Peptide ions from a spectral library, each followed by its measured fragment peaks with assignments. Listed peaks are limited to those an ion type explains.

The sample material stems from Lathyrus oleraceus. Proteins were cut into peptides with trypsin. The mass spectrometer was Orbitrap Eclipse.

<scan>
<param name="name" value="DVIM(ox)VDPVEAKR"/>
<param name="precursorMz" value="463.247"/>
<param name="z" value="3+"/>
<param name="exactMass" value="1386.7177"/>
<mz>175.119 187.108 197.092 215.103 328.188 350.212 362.138 374.251 407.725 457.259 475.223 498.777 503.294 530.777 555.320 587.319 602.362 699.415 814.442 913.509</mz>
<intensity>321 881 67 195 50 444 143 144 129 74 160 106 349 210 92 70 112 999 386 304</intensity>
<ion>"y1" "a2" "b2-H2O" "b2" "b3" "y6(2+)" "internal M(ox)VD" "y3" "y7(2+)" "y8(2+)" "b4" "y9-CH4SO(2+)" "y4" "y9(2+)" "y10-CH4SO(2+)" "y10(2+)" "y5" "y6" "y7" "y8"</ion>
</scan>
Reliability: confident, 99%

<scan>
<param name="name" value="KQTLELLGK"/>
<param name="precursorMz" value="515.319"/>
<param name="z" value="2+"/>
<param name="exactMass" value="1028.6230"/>
<mz>84.044 84.080 86.096 101.070 102.054 129.102 130.086 147.112 186.123 204.134 239.150 240.134 257.161 317.219 344.182 413.239 430.302 457.265 506.309 506.806 559.346 600.333 672.430 713.422 773.477 883.519 884.508 901.536</mz>
<intensity>160 617 999 94 76 740 135 182 103 318 64 106 60 116 47 97 100 63 52 174 77 81 79 82 323 58 69 159</intensity>
<ion>"immonium E-H2O" "immonium K-NH3" "immonium L/I" "immonium Q" "immonium E" "y1-H2O" "y1-NH3" "y1" "y2-H2O" "y2" "b2-H2O" "b2-NH3" "b2" "y3" "internal TLE" "internal ELLG" "y4" "internal TLEL" "prec-H2O(2+)" "prec-NH3(2+)" "y5" "b5" "y6" "b6" "y7" "b8" "y8-NH3" "y8"</ion>
</scan>
Reliability: confident, 99%

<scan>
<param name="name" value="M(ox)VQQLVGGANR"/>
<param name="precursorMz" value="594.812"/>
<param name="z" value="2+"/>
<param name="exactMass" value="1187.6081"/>
<mz>101.071 129.066 175.119 219.116 247.111 257.125 272.136 289.162 311.172 360.198 375.170 417.220 439.230 474.242 486.201 503.229 562.811 573.311 599.286 616.312 686.394 797.424 814.452 925.480 942.510 1041.580</mz>
<intensity>62 90 145 776 181 76 49 145 135 40 311 133 39 999 45 182 65 780 38 149 593 112 628 240 711 62</intensity>
<ion>"immonium Q" "internal GA" "y1" "a2" "b2" "internal QQ" "y2-NH3" "y2" "b3-CH4SO" "y3" "b3" "y4" "b4-CH4SO" "y5" "b4-NH3" "b4" "prec-CH4SO(2+)" "y6" "b5-NH3" "b5" "y7" "y8-NH3" "y8" "y9-NH3" "y9" "y10"</ion>
</scan>
Reliability: confident, 99%

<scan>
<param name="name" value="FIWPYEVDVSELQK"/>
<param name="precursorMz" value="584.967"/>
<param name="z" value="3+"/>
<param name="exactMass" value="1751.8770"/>
<mz>102.055 120.081 129.102 130.086 136.075 147.113 159.091 187.108 215.103 217.082 233.129 233.165 242.150 257.161 258.145 261.124 261.160 275.172 293.114 330.167 388.257 390.168 447.242 458.228 489.237 499.289 517.300 544.290 576.251 587.307 604.333 679.359 703.402 707.360 801.409 808.407 818.429 836.402 917.497 1046.544 1050.495</mz>
<intensity>75 358 119 81 346 125 575 271 185 151 287 486 127 135 224 245 183 200 73 105 275 556 145 70 84 55 191 283 205 67 999 58 489 106 60 95 988 252 258 92 51</intensity>
<ion>"immonium E" "immonium F" "y1-H2O" "y1-NH3" "immonium Y" "y1" "immonium W" "internal VS" "internal VD" "internal SE" "internal PY-CO" "a2" "internal LQ" "y2-H2O" "y2-NH3" "internal PY" "b2" "y2" "internal YE" "internal SEL" "y3" "internal PYE" "b3" "internal SELQ" "internal PYEV" "y4-H2O" "y4" "b4" "internal WPYE" "y5-NH3" "y5" "a5" "y6" "b5" "y7-NH3" "a6" "y7" "b6" "y8" "y9" "b8"</ion>
</scan>
Reliability: confident, 99%

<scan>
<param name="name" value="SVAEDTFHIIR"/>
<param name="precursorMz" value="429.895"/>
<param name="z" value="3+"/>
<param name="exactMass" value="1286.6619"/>
<mz>102.055 110.071 120.081 158.092 159.113 173.092 175.119 187.108 189.087 201.087 217.082 223.156 251.150 258.146 269.677 285.135 288.204 343.212 386.182 393.736 398.219 401.288 442.245 442.734 451.249 501.211 506.766 515.769 521.322 538.347 542.287 551.289 685.415 786.463 883.483 884.466 901.489 1012.520 1030.533</mz>
<intensity>51 70 87 21 999 225 170 106 31 71 22 18 26 20 159 36 122 99 24 105 18 202 15 25 178 32 195 55 26 281 21 71 252 179 17 45 480 21 37</intensity>
<ion>"immonium E" "immonium H" "immonium F" "y1-NH3" "a2" "internal AE-CO" "y1" "b2" "internal DT-CO" "internal AE" "internal DT" "internal HI-CO" "internal HI" "b3" "y4(2+)" "internal FH" "y2" "y5(2+)" "internal TFH" "y6(2+)" "internal FHI" "y3" "y7-H2O(2+)" "y7-NH3(2+)" "y7(2+)" "internal DTFH" "y8-H2O(2+)" "y8(2+)" "y4-NH3" "y4" "y9-H2O(2+)" "y9(2+)" "y5" "y6" "y7-H2O" "y7-NH3" "y7" "y8-H2O" "y8"</ion>
</scan>
Reliability: confident, 99%